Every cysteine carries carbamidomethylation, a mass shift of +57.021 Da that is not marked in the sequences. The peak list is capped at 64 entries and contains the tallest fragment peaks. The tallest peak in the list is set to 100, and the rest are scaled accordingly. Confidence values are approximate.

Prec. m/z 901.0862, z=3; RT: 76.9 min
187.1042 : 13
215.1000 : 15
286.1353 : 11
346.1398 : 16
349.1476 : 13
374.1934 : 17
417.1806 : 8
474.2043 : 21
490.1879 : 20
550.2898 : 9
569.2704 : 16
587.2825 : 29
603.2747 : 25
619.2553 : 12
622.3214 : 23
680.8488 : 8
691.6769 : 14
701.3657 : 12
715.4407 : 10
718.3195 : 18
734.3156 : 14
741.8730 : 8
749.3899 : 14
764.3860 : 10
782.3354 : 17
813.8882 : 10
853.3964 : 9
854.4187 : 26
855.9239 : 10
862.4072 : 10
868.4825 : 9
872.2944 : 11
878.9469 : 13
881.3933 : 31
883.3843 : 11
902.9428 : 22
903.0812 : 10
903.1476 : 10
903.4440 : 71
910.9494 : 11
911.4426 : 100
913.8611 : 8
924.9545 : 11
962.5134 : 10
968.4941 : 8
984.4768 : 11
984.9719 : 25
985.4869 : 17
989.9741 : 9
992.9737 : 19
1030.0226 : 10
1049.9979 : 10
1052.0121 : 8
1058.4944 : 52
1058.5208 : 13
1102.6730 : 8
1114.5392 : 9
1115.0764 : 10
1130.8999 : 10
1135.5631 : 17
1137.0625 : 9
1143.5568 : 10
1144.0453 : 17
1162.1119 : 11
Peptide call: DVMAGLMYPPPLYDAHELWHAM(+15.99)K 0.50; alternatively DVMAGLM(+15.99)YPPPLYDAHELWHAMK 0.40
Localization is not certain.
Species: Homo sapiens
Identified fragments (first sequence):
m/z 813.8882: y13(2+)
m/z 862.4072: y14(2+)
m/z 910.9494: y15(2+)
m/z 1114.5392: y18(2+)
m/z 215.1000: b2
m/z 346.1398: b3
m/z 417.1806: b4
m/z 474.2043: b5
m/z 587.2825: b6
m/z 718.3195: b7
m/z 881.3933: b8
m/z 853.3964: y14-H2O(2+)
m/z 878.9469: y15-CH4SO(2+)
m/z 569.2704: b6-H2O
m/z 187.1042: a2

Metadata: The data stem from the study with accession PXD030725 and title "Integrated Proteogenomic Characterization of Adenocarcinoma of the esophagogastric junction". organism=Homo sapiens. Recorded for this sample: material: esophagogastric junction tissue. The digestion used trypsin. Spectra were acquired on autoflex.